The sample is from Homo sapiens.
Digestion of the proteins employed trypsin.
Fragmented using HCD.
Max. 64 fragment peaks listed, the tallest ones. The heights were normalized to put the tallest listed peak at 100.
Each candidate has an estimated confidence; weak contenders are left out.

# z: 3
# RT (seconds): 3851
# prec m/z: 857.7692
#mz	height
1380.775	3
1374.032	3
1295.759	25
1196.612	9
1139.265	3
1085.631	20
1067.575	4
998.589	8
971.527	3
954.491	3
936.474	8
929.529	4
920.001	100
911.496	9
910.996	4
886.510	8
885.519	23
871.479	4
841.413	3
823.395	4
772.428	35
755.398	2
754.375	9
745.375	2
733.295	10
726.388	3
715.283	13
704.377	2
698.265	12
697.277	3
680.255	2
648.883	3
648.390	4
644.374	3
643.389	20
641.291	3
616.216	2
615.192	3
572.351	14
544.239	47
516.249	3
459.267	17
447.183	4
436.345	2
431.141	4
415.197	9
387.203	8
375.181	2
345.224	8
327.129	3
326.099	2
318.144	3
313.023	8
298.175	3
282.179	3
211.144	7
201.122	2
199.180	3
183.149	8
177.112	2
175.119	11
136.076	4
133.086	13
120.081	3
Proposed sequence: ETNSDSVPPGYEPISLLEALNGLR - 99%
Modifications: none; Chemical formula: C112H179N29O40; Precursor mass error: -0.2 ppm; Share of listed intensity explained: 74%; Species: Homo sapiens; Precursor neutral mass: 2570.286 Da
What each peak is:
136.076 → imm. Y
175.119 → y1
183.149 → int. PI-CO
201.122 → int. IS
211.144 → int. PI
298.175 → int. PIS
318.144 → int. PGY
327.129 → b3-H2O
345.224 → y3
415.197 → int. PPGY
447.183 → int. PGYE
459.267 → y4
544.239 → int. PPGYE
572.351 → y5
616.216 → b6-H2O
641.291 → int. PPGYEP
643.389 → y6
648.390 → y12++
715.283 → b7-H2O
733.295 → b7
755.398 → y7-NH3
772.428 → y7
871.479 → y16++
885.519 → y8
910.996 → y17-H2O++
911.496 → y17-NH3++
920.001 → y17++
998.589 → y9
1085.631 → y10
1295.759 → y12